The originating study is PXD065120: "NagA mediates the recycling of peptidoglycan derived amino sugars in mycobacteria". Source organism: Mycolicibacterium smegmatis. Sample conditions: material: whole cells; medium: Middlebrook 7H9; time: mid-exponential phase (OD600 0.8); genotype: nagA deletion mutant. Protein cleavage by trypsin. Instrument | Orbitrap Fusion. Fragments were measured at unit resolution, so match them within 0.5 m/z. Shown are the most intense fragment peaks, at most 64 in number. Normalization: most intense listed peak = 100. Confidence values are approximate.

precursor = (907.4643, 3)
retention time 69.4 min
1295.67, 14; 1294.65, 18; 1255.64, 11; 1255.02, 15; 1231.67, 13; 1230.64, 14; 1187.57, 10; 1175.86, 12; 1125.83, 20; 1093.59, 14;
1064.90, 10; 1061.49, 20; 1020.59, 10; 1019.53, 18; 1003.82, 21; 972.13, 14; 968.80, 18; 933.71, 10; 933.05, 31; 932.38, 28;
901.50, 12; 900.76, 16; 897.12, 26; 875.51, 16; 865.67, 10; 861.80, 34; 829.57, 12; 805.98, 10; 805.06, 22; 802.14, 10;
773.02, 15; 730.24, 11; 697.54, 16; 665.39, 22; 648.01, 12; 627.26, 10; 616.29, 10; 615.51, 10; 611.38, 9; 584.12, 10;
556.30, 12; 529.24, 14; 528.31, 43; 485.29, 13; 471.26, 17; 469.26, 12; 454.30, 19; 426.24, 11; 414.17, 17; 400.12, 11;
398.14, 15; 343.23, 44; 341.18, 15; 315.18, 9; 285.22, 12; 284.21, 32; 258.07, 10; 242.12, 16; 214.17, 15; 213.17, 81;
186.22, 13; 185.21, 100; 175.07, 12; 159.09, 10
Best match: VIASTGADAAAALSGAVGAM[+15.9949]SGPLHGGAPAR, near certain, 99%
Modifications: oxidation on M20
Explained intensity: 60%
Cleavages seen: 19 of 30
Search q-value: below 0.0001
Organism: Mycolicibacterium smegmatis
Stretches of unproven order: V1-I2, T5-A7, S14-A16, G18-M20, S21-G22, P29-A30
Fragment matches: {"y(1)": 175.07, "y(3)": 343.23, "y(4)": 414.17, "y(5)": 471.26, "y(6)": 528.31, "y(7)": 665.39, "y(9)": 875.51, "y(11)": 1019.53, "y(14)": 1294.65, "y(14) 2+": 648.01, "y(15) 2+": 697.54, "y(18) 2+": 805.06, "y(19) 2+": 861.80, "y(20) 2+": 897.12, "y(23) 2+": 1003.82, "y(24) 2+": 1061.49, "y(27) 2+": 1175.86, "b(2)": 213.17, "b(3)": 284.21, "b(23) 2+": 972.13, "b(26) 2+": 1125.83, "a(2)": 185.21, "b(5)-H2O or y(5)-NH3": 454.30, "y(10) or y(21) 2+": 932.38, "precursor-H2O 3+": 901.50, "y(11) 13C": 1020.59, "y(14) 13C": 1295.67}